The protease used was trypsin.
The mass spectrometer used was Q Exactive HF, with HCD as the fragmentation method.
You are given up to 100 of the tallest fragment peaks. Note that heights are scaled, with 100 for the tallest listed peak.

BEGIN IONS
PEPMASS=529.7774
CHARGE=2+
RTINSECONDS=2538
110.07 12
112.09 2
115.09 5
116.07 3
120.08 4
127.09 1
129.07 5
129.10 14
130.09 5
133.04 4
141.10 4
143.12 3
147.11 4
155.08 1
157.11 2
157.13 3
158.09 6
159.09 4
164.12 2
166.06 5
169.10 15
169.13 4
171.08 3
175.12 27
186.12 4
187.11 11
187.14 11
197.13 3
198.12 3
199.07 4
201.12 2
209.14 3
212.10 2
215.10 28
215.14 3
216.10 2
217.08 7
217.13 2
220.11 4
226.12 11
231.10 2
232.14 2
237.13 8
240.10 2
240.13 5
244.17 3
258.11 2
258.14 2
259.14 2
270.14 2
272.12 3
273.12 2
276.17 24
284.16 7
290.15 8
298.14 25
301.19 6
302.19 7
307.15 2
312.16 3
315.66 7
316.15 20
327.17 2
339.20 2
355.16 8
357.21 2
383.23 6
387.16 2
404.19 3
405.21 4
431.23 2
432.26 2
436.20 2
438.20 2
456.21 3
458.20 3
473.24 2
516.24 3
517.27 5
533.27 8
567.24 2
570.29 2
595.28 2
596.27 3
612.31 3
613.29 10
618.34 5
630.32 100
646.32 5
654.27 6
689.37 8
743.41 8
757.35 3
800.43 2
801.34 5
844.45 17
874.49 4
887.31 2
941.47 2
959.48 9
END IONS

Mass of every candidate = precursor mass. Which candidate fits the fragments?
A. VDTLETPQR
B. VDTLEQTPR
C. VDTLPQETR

Answer: C (VDTLPQETR).

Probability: 0.99
Fragment matches: y5 = 630.32, b2 = 215.10, y1 = 175.12, b3-H2O = 298.14, y2 = 276.17, b3 = 316.15, y7 = 844.45, internal TL-CO = 187.14, internal PQ = 226.12, a2 = 187.11, y5-NH3 = 613.29, y8 = 959.48, y4 = 533.27, y6 = 743.41, internal PQE = 355.16, internal DT = 217.08, y5^2 = 315.66, y1-NH3 = 158.09, internal DT-H2O = 199.07, y3 = 405.21, internal PQET = 456.21, y5-H2O = 612.31, internal PQ-CO = 198.12, internal TL-H2O = 197.13, y4-NH3 = 516.24, internal TL = 215.14, internal ET = 231.10, internal LPQ = 339.20, internal QE-H2O = 240.10, y8-H2O = 941.47, y2-NH3 = 259.14, Imm-R-NH3 = 112.09, internal QE = 258.11, y1-H2O = 157.11, y5-NH3^2 = 307.15